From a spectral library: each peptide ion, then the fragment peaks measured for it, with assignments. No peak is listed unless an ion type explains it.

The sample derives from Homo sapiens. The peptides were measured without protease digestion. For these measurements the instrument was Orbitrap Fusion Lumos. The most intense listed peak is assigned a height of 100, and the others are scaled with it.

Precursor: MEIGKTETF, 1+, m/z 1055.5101
233.095 19 a2+
261.089 100 b2+
299.207 26 int IGK
314.133 7 int TET-H2O
332.146 8 int TET
374.173 18 b3+
400.257 9 int IGKT
416.212 12 int GKTE
431.193 14 b4+
460.242 8 int KTET
559.291 14 b5+
642.328 9 b6-H2O+
660.338 44 b6+
682.340 13 y6+
789.382 15 b7+
Estimated confidence: 99%

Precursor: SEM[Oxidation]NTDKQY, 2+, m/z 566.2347
136.076 53 imm. Y
182.081 100 y1+
189.086 76 a2+
217.081 71 b2+
292.128 26 y2-H2O+
293.113 29 y2-NH3+
310.139 20 y2+
346.107 18 b3-H2O+
363.131 14 int M[Oxidation]NT
364.116 23 b3+
449.191 18 y7-H2O++
449.683 36 y7-NH3++
458.195 40 y7++
459.216 13 int NTDK
466.692 23 b8-H2O++
475.696 19 b8++
478.160 22 b4+
534.234 23 precursor-CH4SO++
536.236 18 y4-NH3+
553.259 15 y4+
557.228 18 precursor-H2O++
557.722 36 precursor-NH3++
579.209 28 b5+
694.237 29 b6+
751.326 25 y6-NH3+
768.353 66 y6+
822.332 39 b7+
886.388 18 b8-CH4SO+
898.362 41 y7-NH3+
915.386 68 y7+
933.358 18 b8-NH3+
950.387 99 b8+
1131.458 52 precursor+
Estimated confidence: 99%